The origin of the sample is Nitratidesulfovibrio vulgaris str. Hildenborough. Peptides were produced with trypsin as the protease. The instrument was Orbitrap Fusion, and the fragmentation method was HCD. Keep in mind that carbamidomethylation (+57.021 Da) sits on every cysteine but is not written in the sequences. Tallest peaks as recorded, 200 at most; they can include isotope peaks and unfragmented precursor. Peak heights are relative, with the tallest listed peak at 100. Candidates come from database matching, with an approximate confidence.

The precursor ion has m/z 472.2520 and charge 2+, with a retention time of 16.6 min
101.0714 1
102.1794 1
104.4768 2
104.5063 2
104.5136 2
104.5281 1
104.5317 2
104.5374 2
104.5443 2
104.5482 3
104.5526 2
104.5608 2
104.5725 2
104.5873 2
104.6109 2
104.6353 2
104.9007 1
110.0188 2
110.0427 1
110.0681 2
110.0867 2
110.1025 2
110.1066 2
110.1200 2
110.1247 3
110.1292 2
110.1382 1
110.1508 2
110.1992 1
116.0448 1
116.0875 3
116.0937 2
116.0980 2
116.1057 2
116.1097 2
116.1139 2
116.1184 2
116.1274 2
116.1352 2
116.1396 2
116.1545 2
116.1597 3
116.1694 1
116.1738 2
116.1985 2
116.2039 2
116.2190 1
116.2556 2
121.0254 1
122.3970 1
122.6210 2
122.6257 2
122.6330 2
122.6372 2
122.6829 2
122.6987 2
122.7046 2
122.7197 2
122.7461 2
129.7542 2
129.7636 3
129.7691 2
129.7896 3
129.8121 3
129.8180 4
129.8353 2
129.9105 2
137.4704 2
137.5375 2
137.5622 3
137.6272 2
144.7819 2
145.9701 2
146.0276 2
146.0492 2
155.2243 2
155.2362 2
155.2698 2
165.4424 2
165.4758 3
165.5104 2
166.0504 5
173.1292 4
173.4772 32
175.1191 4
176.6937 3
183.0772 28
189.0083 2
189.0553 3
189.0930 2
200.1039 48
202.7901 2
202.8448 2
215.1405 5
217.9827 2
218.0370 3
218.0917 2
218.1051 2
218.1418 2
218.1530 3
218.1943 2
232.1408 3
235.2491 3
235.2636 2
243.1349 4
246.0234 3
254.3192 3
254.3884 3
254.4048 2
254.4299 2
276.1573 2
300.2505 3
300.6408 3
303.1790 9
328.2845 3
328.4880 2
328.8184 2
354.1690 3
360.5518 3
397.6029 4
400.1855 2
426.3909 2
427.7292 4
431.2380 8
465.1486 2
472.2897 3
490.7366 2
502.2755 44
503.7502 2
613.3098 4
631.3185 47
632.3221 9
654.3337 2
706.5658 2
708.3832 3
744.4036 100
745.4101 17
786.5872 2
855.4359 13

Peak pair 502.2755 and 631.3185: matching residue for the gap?
A difference of 129.0430 is observed; it matches glutamate (E), residue mass 129.0426.

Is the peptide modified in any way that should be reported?
No, there is none to report.

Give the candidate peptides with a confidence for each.
AQLEAQAGR, 99%

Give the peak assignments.
imm(Q) = 101.07, y1 = 175.12, b2-NH3 = 183.08, b2 = 200.10, internal LE-CO = 215.14, y2 = 232.14, internal LE = 243.13, y3 = 303.18, internal EAQA = 400.19, y8-H2O^2+ = 427.73, y4 = 431.24, y5 = 502.28, y6-H2O = 613.31, y6 = 631.32, y6 13C = 632.32, y7 = 744.40, y7 13C = 745.41, y8-NH3 = 855.44

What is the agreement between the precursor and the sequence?
We calculate m/z 472.2514, so the error is +1.2 ppm.